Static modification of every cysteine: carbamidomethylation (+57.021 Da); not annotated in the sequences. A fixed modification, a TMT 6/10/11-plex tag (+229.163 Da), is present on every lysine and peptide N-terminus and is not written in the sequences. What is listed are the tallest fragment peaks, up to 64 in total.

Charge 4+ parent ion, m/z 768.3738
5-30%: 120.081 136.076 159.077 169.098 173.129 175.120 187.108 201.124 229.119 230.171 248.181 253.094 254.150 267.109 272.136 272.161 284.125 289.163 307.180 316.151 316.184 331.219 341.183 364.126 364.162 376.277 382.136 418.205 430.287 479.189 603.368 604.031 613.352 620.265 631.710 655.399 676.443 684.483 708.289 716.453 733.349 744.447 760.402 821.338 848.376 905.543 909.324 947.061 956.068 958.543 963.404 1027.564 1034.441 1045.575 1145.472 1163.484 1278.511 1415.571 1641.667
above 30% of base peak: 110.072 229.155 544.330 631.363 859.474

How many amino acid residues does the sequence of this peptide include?
Its length is 26 residues.

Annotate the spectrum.
* 175.120 = y1+ +R
* 289.163 = y2+ +N
* 418.205 = y3+ +E
* 620.265 = y5+ +SD
* 733.349 = y6+ +I
* 848.376 = y7+ +D
* 963.404 = y8+ +D
* 1034.441 = y9+ +A
* 1163.484 = y10+ +E
* 1278.511 = y11+ +D
* 1415.571 = y12+ +H
* 708.289 = y12++
* 1641.667 = y14+ +PE
* 821.338 = y14++
* 331.219 = b1+ +T
* 430.287 = b2+ +V
* 544.330 = b3+ +N
* 631.363 = b4+ +S
* 744.447 = b5+ +L
* 859.474 = b6+ +N[Deamidated]
* 958.543 = b7+ +V
* 1045.575 = b8+ +S
* 272.136 = y2-NH3+
* 1145.472 = y10-H2O+
* 613.352 = b4-H2O+
* 1027.564 = b8-H2O+
* 603.368 = a4+
* 716.453 = a5+
* 159.077 = internal-SA
* 169.098 = internal-VS-H2O
* 173.129 = internal-SL-CO
* 187.108 = internal-VS
* 201.124 = internal-SL
* 229.119 = internal-LN[Deamidated]
* 253.094 = internal-HD
* 254.150 = internal-SAI-H2O
* 267.109 = internal-EH
* 272.161 = internal-SAI
* 316.151 = internal-SLN[Deamidated]
* 364.126 = internal-EHD-H2O
* 364.162 = internal-PEH
* 382.136 = internal-EHD
* 479.189 = internal-PEHD
* 110.072 = Imm-H
* 230.171 = whole tag

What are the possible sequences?
TVNSLN[Deamidated]VSAISIPEHDEADDISDENR
Est. probability: 99%
Could also be: none